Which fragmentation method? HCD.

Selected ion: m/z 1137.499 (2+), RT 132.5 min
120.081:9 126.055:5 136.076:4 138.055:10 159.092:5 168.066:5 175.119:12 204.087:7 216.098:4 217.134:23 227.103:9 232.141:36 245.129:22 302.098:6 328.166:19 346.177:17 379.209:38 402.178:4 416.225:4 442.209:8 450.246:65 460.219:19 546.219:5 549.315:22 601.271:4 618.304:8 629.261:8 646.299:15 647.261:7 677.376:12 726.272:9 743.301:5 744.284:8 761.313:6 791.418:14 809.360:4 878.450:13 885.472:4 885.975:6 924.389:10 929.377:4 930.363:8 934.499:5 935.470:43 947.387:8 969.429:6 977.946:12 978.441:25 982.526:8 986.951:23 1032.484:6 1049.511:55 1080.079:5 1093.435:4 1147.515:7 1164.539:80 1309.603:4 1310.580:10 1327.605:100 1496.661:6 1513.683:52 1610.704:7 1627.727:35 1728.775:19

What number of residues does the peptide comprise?
It has 20 residues.

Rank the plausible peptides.
DGQ[Deamidated]PFTNWYDNGSNQVAFGR
Estimated confidence: high, 99%

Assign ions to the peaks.
mz,ion
175.119,y1
232.141,y2
379.209,y3
450.246,y4
549.315,y5
677.376,y6
791.418,y7
878.450,y8
935.470,y9
1049.511,y10
1164.539,y11
1327.605,y12
1513.683,y13
1627.727,y14
1728.775,y15
986.951,y17++
302.098,b3
546.219,b5
761.313,b7
947.387,b8
1032.484,y10-NH3
1147.515,y11-NH3
1309.603,y12-H2O
1310.580,y12-NH3
1496.661,y13-NH3
1610.704,y14-NH3
977.946,y17-H2O++
978.441,y17-NH3++
629.261,b6-H2O
743.301,b7-H2O
744.284,b7-NH3
929.377,b8-H2O
930.363,b8-NH3
1093.435,b9-NH3
216.098,internal-TN
217.134,internal-PF-CO
227.103,internal-Q[Deamidated]P
245.129,internal-PF
328.166,internal-PFT-H2O
346.177,internal-PFT
402.178,internal-TNW
460.219,internal-PFTN
646.299,internal-PFTNW
809.360,internal-PFTNWY
120.081,immonium F
136.076,immonium Y
159.092,immonium W

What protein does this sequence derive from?
Pancreatic alpha-amylase (AMY2A, P04746), residues 417 to 436; it is shared, with other genes numbering 4.

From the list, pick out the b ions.
b3, b5, b7 and b8.